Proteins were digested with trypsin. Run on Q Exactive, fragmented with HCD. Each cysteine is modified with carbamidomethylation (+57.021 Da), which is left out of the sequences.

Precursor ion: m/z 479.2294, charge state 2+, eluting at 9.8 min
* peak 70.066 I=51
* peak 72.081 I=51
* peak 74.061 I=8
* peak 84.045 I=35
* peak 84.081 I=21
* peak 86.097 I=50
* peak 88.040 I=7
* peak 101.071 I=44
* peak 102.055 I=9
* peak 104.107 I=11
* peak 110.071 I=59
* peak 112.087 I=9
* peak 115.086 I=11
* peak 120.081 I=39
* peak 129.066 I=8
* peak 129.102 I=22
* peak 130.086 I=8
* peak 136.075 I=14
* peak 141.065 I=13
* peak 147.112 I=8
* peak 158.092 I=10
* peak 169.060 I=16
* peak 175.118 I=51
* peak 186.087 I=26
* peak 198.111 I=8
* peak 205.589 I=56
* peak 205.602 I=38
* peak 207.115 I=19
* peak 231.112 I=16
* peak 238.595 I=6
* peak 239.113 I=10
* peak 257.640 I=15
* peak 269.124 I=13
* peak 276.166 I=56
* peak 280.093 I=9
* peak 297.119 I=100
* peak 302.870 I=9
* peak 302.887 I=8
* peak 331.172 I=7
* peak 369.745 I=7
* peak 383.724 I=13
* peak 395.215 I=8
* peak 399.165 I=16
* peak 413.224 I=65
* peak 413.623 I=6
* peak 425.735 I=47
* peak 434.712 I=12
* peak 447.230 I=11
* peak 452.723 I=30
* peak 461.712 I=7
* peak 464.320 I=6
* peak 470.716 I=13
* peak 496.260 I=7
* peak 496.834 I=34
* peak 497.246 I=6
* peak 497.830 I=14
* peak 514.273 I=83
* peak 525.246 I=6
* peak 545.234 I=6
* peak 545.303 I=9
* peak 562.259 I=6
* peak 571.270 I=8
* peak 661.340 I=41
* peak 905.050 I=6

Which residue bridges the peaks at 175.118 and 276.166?
Gap 101.048: threonine (T), residue mass 101.048.

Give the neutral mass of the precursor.
956.444 Da; that is (m/z − 1.00728) times 2.

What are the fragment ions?
y1 +R 175.118 | y2 +T 276.166 | y3 +H 413.224 | y4 +T 514.273 | y4^2+ 257.640 | y5 +F 661.340 | y5^2+ 331.172 | b2 +(-17.03)-QG 169.060 | b3 +Q 297.119 | b5 +FT 545.234 | y1-17 158.092 | y3-18 395.215 | y4-18 496.260 | y4-17 497.246 | b3-17 280.093 | a1 84.045 | a2 141.065 | a3 269.124 | parent-17^2+ 470.716 | int GQ 186.087 | int TH 239.113 | imm(T) 74.061 | imm(Q) 101.071 | imm(H) 110.071 | imm(R-17) 112.087 | imm(F) 120.081

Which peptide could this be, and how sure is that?
(-17.03)-QGQFTHTR
Assignment confidence: 99%

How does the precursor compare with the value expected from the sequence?
theoretical_mz=479.2305; error=-2.3 ppm.

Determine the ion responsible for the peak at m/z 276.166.
The ion at m/z 276.166 is y2, corresponding to the last 2 residues (TR), charge 1+.